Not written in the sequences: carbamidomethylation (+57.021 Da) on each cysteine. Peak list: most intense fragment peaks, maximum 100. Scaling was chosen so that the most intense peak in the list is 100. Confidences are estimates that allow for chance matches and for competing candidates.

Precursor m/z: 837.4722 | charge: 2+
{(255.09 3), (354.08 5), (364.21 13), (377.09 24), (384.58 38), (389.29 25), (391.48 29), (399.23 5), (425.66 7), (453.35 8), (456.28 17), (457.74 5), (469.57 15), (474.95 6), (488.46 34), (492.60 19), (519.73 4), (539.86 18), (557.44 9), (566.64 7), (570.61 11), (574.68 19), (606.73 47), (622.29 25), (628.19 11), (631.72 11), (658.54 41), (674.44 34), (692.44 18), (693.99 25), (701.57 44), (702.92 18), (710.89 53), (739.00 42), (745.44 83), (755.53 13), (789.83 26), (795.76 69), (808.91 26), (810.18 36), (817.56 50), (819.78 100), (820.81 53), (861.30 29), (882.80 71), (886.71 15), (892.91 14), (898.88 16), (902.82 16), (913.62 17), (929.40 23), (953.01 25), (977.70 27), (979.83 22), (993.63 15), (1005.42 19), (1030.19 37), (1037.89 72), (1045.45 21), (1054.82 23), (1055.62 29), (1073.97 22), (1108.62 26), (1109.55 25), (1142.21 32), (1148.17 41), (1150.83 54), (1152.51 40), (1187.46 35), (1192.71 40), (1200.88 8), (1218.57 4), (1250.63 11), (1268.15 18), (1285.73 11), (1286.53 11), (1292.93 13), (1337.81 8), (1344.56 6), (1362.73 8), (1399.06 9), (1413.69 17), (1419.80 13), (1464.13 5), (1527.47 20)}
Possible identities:
1. (+26.02)-ALEIITDFSGIVLEK (35%)
Annotated peaks:
389.29	y3
488.46	y4
658.54	y6
745.44	y7
1108.62	y10
1464.13	y13
453.35	b4
566.64	b5
929.40	b8
1285.73	b12
1399.06	b13
1055.62	b10-H2O

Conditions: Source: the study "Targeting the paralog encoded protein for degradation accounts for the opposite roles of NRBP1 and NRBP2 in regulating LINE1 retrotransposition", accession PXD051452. This one is from Homo sapiens. The sample: strain: MCF-7; material: cells; extract: immunoprecipitate, in-gel trypsin digest. The digest was prepared with trypsin. Expect fragment mass errors of up to 0.5 m/z.